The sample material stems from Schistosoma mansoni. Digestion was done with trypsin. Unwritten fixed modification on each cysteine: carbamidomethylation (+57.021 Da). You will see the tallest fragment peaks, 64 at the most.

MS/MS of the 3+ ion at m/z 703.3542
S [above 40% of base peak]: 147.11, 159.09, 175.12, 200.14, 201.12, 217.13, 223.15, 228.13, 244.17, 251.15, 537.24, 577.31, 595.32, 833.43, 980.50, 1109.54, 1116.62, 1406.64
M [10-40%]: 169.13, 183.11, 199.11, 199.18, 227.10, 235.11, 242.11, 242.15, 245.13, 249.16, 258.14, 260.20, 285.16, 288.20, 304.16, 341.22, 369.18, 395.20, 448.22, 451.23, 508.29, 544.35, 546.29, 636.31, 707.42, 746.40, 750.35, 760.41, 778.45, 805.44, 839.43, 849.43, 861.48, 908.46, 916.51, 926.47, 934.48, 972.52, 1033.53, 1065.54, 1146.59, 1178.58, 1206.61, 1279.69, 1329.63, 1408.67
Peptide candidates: {"HLSGISPFSEQM[+15.9949]AYANVLK": "secure, 99%"}
Modifications: oxidation on M12
Calculated mass: 2107.0408 Da
Error: -0.0 ppm
Matched intensity: 29%
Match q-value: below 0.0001
Protein match: peptidylprolyl isomerase (G4VD59)
Location: 244-262
Neutral mass: 2107.041 Da
Ions assigned: 147.11 y1 | 223.15 a2 | 251.15 b2 | 258.14 internal-LSG | 260.20 y2 | 395.20 b4 | 448.22 internal-YANV | 508.29 b5 | 544.35 y5 | 577.31 b6-H2O | 595.32 b6 | 707.42 y6 | 778.45 y7 | 839.43 b8 | 861.48 y8-CH4SO | 908.46 b9-H2O | 926.47 b9